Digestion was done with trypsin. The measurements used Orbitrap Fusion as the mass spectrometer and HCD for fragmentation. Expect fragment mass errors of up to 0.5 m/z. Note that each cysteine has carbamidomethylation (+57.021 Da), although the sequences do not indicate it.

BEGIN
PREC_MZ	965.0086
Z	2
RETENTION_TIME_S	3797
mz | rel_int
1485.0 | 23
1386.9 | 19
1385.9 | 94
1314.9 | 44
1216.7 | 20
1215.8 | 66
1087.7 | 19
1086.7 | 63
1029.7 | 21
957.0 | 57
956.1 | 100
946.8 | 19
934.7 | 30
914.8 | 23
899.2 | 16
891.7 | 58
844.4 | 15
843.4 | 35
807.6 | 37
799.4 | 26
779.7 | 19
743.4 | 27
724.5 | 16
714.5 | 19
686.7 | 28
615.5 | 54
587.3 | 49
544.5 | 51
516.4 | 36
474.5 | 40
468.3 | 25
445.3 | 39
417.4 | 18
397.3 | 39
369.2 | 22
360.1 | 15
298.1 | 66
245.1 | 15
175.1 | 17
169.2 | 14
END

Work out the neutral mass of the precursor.
1928.003 Da = 2 × (m/z − 1.00728).

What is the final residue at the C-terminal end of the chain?
Arginine (R)

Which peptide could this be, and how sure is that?
FPAEVAVEGDDIVINGKR (0.99)

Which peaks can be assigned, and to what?
a4 (417.4) | b4 (445.3) | y4 (474.5) | b5 (544.5) | b6 (615.5) | y6 (686.7) | b7 (714.5) | y14++ (743.4) | y15++ (807.6) | y16++ or b8 (843.4) | y17++ (891.7) | y8 (914.8) | precursor-H2O++ (956.1) | y9 (1029.7) | y10 (1086.7) | y10 iso1 (1087.7) | y11 (1215.8) | y11 iso1 (1216.7) | y12 (1314.9) | y13 (1385.9) | y13 iso1 (1386.9) | y14 (1485.0)

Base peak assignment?
Peak m/z 956.1 -> precursor-H2O++: the whole peptide after loss of water.

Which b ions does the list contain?
b4, b5, b6 and b7.